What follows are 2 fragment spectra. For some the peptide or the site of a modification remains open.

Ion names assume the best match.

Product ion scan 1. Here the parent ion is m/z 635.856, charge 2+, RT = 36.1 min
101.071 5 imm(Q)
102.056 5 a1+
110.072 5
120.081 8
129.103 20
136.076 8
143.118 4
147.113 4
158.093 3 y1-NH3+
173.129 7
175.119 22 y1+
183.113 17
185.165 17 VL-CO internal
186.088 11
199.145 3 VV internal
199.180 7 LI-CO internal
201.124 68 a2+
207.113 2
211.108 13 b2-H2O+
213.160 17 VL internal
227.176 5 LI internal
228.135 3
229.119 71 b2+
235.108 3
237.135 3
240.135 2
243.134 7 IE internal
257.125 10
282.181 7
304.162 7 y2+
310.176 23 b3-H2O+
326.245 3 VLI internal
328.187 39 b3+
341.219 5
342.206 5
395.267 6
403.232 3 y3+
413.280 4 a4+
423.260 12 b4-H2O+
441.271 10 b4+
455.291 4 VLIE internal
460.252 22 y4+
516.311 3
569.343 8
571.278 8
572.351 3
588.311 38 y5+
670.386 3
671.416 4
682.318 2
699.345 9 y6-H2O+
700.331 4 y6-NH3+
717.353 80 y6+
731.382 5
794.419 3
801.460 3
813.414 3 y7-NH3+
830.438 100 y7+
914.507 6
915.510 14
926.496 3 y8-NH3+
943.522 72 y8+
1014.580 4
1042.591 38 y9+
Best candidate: EVVLIEQGVER (medium); EVVLLEQGVER (very low)
Leucine and isoleucine cannot be told apart here.
Probable second peptide in the scan: ANAVNEVVQAVR, charge 2, m/z 635.35; its peaks: b2+ 186.09, b3+ 257.13, y5+ 572.35, y6+ 671.42, y8+ 914.51

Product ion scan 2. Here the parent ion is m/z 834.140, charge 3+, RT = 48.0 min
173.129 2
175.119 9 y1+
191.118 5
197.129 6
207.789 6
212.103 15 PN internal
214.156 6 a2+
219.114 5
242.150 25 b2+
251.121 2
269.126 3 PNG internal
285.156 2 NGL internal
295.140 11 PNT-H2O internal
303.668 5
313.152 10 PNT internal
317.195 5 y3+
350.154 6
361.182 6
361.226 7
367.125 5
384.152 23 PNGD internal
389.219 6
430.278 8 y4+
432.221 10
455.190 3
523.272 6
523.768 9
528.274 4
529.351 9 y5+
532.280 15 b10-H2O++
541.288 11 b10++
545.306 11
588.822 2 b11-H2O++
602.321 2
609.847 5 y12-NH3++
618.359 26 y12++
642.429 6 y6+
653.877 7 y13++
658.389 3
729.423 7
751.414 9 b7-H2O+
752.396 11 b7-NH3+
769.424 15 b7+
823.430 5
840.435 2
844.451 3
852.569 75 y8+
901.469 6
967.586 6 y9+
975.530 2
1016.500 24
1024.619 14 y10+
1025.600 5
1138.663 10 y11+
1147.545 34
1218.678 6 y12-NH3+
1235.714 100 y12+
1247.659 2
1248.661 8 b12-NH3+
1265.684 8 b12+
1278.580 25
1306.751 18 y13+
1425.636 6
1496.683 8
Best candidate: QLKNGLDPNTLAPNGDPLIVIAAR (medium); QLKNGLDPNTLAPNGDPLLVIAAR (very low)
Leucine and isoleucine cannot be told apart here.

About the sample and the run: The analysed material came from Burkholderia sp. H5.7(2011). Sample conditions: strain: SRS-46; genome: SAMN08567954; material: cells; treatment: untreated (no uranium); dose: 0 µM uranium; time: 1 day; medium: 4 M medium with 0.04% yeast extract. The protein sample was treated with trypsin for digestion. The peptides were measured on Q Exactive.